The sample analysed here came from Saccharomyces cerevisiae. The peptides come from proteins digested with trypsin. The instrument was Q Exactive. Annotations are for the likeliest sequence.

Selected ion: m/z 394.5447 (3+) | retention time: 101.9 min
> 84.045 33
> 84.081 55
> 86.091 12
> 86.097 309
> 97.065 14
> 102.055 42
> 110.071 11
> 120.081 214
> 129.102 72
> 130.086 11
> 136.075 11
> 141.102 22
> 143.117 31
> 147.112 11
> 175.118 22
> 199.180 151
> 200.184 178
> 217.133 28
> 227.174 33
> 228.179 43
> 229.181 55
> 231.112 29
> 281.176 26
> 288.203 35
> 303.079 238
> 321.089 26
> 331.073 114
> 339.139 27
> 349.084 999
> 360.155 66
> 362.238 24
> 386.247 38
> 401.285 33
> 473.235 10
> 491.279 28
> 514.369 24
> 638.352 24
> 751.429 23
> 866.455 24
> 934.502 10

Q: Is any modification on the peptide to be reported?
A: None to report.

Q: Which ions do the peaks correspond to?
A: immonium E-H2O (84.045), immonium K-NH3 (84.081), immonium L/I (86.097), immonium E (102.055), immonium F (120.081), y1-H2O (129.102), y1-NH3 (130.086), a2 (141.102), y1 (147.112), internal-PFD (360.155), y3 (362.238), internal-PFDL (473.235), y4 (491.279), y5 (638.352), y6 (751.429), y7 (866.455)

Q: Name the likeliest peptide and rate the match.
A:
#1 APFDLFESKK - very high

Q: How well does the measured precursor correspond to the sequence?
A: Since the calculated m/z is 394.5449, the error works out to -0.5 ppm.

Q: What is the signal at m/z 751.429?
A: Peak m/z 751.429 -> y6: the last 6 residues (LFESKK), charge 1+.

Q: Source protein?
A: ATP-dependent molecular chaperone HSC82 (HSC82, P15108), residues 323 to 332 (other genes whose proteins hold it: 1).